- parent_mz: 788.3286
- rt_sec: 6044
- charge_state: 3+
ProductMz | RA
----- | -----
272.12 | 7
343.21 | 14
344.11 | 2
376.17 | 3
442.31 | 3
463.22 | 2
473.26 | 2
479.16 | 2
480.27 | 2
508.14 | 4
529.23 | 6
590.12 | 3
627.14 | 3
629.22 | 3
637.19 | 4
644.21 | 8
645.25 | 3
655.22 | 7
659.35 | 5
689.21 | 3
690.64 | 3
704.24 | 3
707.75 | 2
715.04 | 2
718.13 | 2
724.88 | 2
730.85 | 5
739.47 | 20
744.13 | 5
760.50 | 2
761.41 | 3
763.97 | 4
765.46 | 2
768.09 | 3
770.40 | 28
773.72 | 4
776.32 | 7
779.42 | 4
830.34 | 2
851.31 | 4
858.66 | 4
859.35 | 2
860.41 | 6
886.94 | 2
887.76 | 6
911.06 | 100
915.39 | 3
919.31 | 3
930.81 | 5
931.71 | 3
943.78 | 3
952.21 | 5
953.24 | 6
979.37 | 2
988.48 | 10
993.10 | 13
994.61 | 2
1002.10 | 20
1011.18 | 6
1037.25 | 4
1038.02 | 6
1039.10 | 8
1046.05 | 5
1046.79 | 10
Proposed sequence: (ac)-MLTDSGGGGTS(ph)FEEDLDSVAPR (confidence 80%); or (ac)-MLTDSGGGGTSFEEDLDS(ph)VAPR (confidence 10%); or (ac)-MLTDSGGGGT(ph)SFEEDLDSVAPR (confidence 5%)
The site of the modification is ambiguous.
Organism: Homo sapiens | Neutral mass: 2361.964 Da
Interpreted peaks (first sequence): 739.47 = y(7)-H2O; 1002.10 = b(19)-H2O^2+; 343.21 = y(3); 1046.79 = b(20)^2+ or y(21)-H3PO4^2+; 988.48 = y(19)^2+; 1039.10 = y(20)^2+; 644.21 = y(6); 272.12 = y(2); 529.23 = y(5); 930.81 = y(18)^2+; 442.31 = y(4); 704.24 = b(7); 590.12 = b(5); 645.25 = y(6) M+1; 629.22 = b(6)-H2O; 919.31 = b(10); 830.34 = y(15)^2+

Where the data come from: Sample species: Homo sapiens. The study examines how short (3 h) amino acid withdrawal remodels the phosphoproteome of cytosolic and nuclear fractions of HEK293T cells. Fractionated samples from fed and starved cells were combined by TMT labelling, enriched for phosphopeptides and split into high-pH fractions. The sample: strain: HEK293T; material: cells; extract: phosphopeptide enrichment (Fe-NTA); fraction: 2. Digestion was done with trypsin. The instrument in this experiment was Orbitrap Fusion Lumos; ions were fragmented by CID. Fragment tolerance: 0.5 m/z.